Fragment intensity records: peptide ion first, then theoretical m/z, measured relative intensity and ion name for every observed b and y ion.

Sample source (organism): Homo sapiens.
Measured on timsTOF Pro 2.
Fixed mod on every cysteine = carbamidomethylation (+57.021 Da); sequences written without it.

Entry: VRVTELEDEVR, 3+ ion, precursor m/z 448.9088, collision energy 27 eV
1071.532 (152) (b9+);
942.489 (253) (b8+);
760.384 (139) (y6+);
698.420 (354) (b6+);
647.299 (746) (y5+);
623.325 (519) (y10++);
585.336 (999) (b5+);
518.257 (860) (y4+);
456.293 (367) (b4+);
403.230 (658) (y3+);
274.187 (139) (y2+);
256.177 (316) (b2+)

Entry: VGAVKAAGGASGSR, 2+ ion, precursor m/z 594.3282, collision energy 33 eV
1088.581 (128) (y13+);
1031.559 (453) (y12+);
960.522 (476) (y11+);
861.454 (999) (y10+);
733.359 (779) (y9+);
662.322 (453) (y8+);
654.393 (302) (b8+);
597.372 (534) (b7+);
591.284 (801) (y7+);
534.263 (232) (y6+);
526.335 (651) (b6+);
406.204 (639) (y4+);
327.203 (395) (b4+);
228.134 (743) (b3+)

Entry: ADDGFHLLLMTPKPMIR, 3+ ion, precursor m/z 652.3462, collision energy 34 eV
1199.700 (78) (y10+);
1113.540 (276) (b10+);
1086.616 (227) (y9+);
982.499 (248) (b9+);
973.532 (184) (y8+);
884.984 (319) (y15++);
869.415 (113) (b8+);
842.492 (383) (y7+);
756.331 (255) (b7+);
741.444 (156) (y6+);
725.425 (298) (y12++);
644.391 (539) (y5+);
643.247 (184) (b6+);
600.354 (85) (y10++);
543.812 (475) (y9++);
516.296 (999) (y4+);
506.188 (78) (b5+);
491.753 (177) (b9++);
487.270 (468) (y8++);
435.211 (234) (b8++);
421.749 (262) (y7++);
359.120 (234) (b4+)

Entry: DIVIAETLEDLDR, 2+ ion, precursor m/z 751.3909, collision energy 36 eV
1273.663 (255) (y11+);
1174.595 (200) (y10+);
1061.511 (455) (y9+);
990.474 (385) (y8+);
861.431 (420) (y7+);
855.482 (235) (b8+);
760.384 (345) (y6+);
742.398 (290) (b7+);
647.299 (405) (y5+);
641.350 (230) (b6+);
518.257 (350) (y4+);
512.308 (110) (b5+);
441.271 (619) (b4+);
403.230 (215) (y3+);
328.187 (999) (b3+);
290.146 (155) (y2+);
229.118 (370) (b2+)

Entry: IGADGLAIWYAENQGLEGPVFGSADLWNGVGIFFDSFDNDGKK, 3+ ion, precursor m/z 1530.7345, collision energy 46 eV
1395.164 (688) (y26++);
1319.590 (377) (y11+);
1268.593 (688) (y23++);
1195.058 (360) (y22++);
1060.546 (344) (b10+);
910.427 (524) (y8+);
711.404 (180) (b8+);
527.282 (409) (b6+);
447.256 (606) (y4+);
357.177 (999) (b4+)

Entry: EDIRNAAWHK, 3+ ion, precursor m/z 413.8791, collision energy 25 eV
726.368 (285) (y6+);
699.342 (130) (b6+);
628.305 (130) (b5+);
612.325 (675) (y5+);
555.794 (675) (y9++);
547.262 (999) (b9++);
541.288 (130) (y4+);
470.251 (493) (y3+);
306.666 (558) (y5++);
284.172 (402) (y2+)

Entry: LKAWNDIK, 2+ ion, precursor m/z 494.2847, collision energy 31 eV
874.478 (256) (y7+);
841.457 (141) (b7+);
746.383 (903) (y6+);
728.373 (64) (b6+);
675.346 (999) (y5+);
489.267 (391) (y4+);
375.224 (237) (y3+);
313.223 (256) (b3+);
260.197 (288) (y2+);
242.186 (455) (b2+)

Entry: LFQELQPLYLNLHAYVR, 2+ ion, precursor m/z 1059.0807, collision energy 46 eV
1609.874 (169) (b13+);
1599.901 (384) (y13+);
1486.817 (154) (y12+);
1359.731 (922) (b11+);
1358.758 (815) (y11+);
1148.621 (200) (y9+);
1132.604 (200) (b9+);
985.558 (353) (y8+);
872.474 (446) (y7+);
759.404 (353) (b6+);
758.431 (169) (y6+);
645.347 (999) (y5+);
631.345 (384) (b5+);
518.261 (738) (b4+);
508.288 (968) (y4+);
437.251 (722) (y3+);
389.218 (538) (b3+)

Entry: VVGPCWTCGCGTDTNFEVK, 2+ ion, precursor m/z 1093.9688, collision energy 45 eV
1674.689 (174) (y14+);
1450.555 (317) (b13+);
1387.562 (174) (y12+);
1234.480 (190) (b11+);
1227.531 (396) (y11+);
1017.428 (412) (b9+);
1010.479 (380) (y9+);
960.407 (190) (b8+);
800.376 (396) (b7+);
737.383 (999) (y6+);
699.328 (159) (b6+);
636.335 (571) (y5+);
522.292 (412) (y4+);
513.249 (571) (b5+)

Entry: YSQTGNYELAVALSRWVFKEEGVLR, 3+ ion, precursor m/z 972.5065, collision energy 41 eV
1269.179 (999) (y22++);
1218.655 (366) (y21++);
1190.145 (305) (y20++);
1172.092 (500) (b20++);
1133.123 (512) (y19++);
1051.591 (134) (y18++);
987.070 (548) (y17++);
943.379 (280) (b8+);
930.528 (366) (y16++);
845.475 (134) (y14++);
702.378 (475) (y6+);
573.336 (122) (y5+);
489.274 (268) (y8++)

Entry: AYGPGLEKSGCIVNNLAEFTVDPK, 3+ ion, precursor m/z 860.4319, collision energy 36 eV
1332.662 (150) (b13+);
1173.094 (315) (y22++);
1144.583 (164) (y21++);
946.483 (780) (y17++);
906.457 (575) (y8+);
835.420 (150) (y7+);
706.377 (315) (y6+);
560.758 (780) (b11++);
559.309 (383) (y5+);
559.287 (274) (b6+);
458.261 (999) (y4+);
446.203 (383) (b5+);
235.108 (520) (b2+)

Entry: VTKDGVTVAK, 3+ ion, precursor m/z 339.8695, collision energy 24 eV
689.383 (634) (y7+);
574.356 (380) (y6+);
517.334 (365) (y5+);
501.267 (999) (b5+);
418.266 (174) (y4+);
317.218 (840) (y3+)

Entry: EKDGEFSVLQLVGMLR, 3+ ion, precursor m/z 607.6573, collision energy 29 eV
1133.547 (300) (b10+);
1028.629 (206) (y9+);
1005.489 (69) (b9+);
929.560 (150) (y8+);
892.405 (156) (b8+);
816.476 (425) (y7+);
793.336 (231) (b7+);
706.304 (69) (b6+);
688.417 (575) (y6+);
575.333 (999) (y5+);
567.277 (287) (b10++);
559.236 (181) (b5+);
514.818 (306) (y9++);
476.265 (830) (y4+);
419.243 (194) (y3+)